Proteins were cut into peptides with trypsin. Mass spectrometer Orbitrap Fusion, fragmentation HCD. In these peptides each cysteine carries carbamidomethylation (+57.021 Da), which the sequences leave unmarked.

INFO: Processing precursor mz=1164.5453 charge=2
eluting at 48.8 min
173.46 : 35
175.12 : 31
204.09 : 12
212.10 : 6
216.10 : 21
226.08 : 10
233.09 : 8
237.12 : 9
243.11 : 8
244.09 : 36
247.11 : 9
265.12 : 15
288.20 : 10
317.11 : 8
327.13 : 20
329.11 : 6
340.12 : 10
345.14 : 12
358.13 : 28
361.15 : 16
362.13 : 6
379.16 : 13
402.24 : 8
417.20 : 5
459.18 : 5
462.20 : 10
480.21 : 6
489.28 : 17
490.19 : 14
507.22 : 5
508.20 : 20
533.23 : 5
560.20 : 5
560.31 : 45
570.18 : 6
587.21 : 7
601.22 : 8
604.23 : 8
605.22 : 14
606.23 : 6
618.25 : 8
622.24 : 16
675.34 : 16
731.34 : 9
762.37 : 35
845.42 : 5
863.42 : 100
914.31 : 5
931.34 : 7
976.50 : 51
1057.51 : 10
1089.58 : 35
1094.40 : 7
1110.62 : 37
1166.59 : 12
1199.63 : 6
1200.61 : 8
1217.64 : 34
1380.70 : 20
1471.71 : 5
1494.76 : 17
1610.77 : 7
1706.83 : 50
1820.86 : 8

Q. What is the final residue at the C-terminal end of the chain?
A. Arginine (R)

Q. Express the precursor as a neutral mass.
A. Neutral mass: 2327.076 Da; formula: (m/z − 1.00728) × 2.

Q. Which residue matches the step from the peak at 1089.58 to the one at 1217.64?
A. The two peaks differ by 128.06; this matches glutamine (Q), residue mass 128.06.

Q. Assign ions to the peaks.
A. y8 at 863.42, y9 at 976.50, y15 at 1706.83, y5 at 560.31, internal NE at 244.09, y10 at 1089.58, y7 at 762.37, y11 at 1217.64, y1 at 175.12, internal NEN at 358.13, internal TN at 216.10, b4 at 508.20, y12 at 1380.70, internal NPD at 327.13, y13 at 1494.76, y4 at 489.28, y6 at 675.34, b5 at 622.24, b3-H2O at 361.15, b2 at 265.12, b5-NH3 at 605.22, b4-H2O at 490.19, b3 at 379.16, internal TNE at 345.14, internal NEN-H2O at 340.12, internal NE-H2O at 226.08, y2 at 288.20, a2 at 237.12, b2-H2O at 247.11, internal PDNYQL at 731.34, internal PDNYQ at 618.25, y16 at 1820.86, b5-H2O at 604.23, y3 at 402.24, y11-NH3 at 1200.61, b9-NH3 at 1094.40, b8-NH3 at 931.34, b3-NH3 at 362.13, y11-H2O at 1199.63, internal NP at 212.10, a4 at 480.21, internal ITSD at 417.20, internal TNEN at 459.18

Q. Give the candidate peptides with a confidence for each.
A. YTNENPDNYQLITSDASNIR [confident]

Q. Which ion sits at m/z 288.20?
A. m/z 288.20 is identified as y2, representing the last 2 residues (IR), charge 1+.

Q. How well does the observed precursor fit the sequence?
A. By calculation the m/z is 1164.5406, which means an error of +4.1 ppm.

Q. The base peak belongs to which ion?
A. You are looking at y8 at m/z 863.42, which corresponds to the last 8 residues (TSDASNIR), charge 1+.

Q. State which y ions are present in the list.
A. y1, y2, y3, y4, y5, y6, y7, y8, y9, y10, y11, y12, y13, y15 and y16.